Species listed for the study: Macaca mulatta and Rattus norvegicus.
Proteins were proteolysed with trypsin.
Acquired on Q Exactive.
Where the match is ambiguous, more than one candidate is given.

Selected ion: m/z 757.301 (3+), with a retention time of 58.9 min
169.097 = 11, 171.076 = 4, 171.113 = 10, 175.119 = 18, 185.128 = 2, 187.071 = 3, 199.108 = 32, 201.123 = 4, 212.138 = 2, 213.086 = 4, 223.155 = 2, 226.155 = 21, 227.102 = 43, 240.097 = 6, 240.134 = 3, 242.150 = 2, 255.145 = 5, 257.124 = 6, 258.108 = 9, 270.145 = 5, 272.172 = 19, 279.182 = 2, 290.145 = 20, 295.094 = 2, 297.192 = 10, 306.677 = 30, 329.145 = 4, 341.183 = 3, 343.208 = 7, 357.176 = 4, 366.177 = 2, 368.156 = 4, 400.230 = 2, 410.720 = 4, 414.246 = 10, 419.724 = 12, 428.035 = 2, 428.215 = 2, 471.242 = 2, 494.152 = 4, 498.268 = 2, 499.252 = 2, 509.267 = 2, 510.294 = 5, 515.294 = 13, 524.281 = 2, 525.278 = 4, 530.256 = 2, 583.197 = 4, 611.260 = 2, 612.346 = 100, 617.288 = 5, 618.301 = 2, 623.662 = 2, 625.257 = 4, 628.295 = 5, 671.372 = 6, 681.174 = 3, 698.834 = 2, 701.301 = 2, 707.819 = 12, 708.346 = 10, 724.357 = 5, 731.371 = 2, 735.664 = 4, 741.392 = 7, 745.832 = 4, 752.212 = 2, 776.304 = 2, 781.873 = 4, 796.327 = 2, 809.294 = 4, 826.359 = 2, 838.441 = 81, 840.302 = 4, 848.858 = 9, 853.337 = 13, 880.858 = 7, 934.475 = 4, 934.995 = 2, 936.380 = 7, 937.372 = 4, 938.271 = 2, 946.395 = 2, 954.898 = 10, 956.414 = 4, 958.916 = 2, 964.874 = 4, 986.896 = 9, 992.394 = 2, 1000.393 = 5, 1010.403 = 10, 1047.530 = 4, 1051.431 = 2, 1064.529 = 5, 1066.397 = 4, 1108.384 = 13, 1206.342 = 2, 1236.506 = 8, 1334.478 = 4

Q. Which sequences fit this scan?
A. VAGEAAET[Phospho]DS[Phospho]DPEPEPTAAPR
Certainty: 0.99

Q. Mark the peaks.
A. 175.12 -> y1, 272.17 -> y2, 343.21 -> y3, 414.25 -> y4, 515.29 -> y5, 612.35 -> y6, 306.68 -> y6^2, 741.39 -> y7, 838.44 -> y8, 419.72 -> y8^2, 1064.53 -> y10, 171.11 -> b2, 357.18 -> b4, 428.22 -> b5, 499.25 -> b6, 628.30 -> b7, 255.15 -> y2-17, 498.27 -> y5-17, 724.36 -> y7-17, 410.72 -> y8-18^2, 826.36 -> b9-98, 1108.38 -> b11-98, 1334.48 -> b13-98, 187.07 -> internal GE, 199.11 -> internal PT, 213.09 -> internal DP, 227.10 -> internal PE, 240.10 -> internal AGE-18, 240.13 -> internal AAP, 258.11 -> internal AGE, 270.15 -> internal PTA, 329.15 -> internal AGEA, 341.18 -> internal PTAA
Likely interfering peptide: APKPDGPGGGPGGSHM[Oxidation]GGNYGDDR [z=3] - 169.10 -> b2, 290.15 -> y2, 297.19 -> b3, 625.26 -> y5, 796.33 -> y7, 853.34 -> y8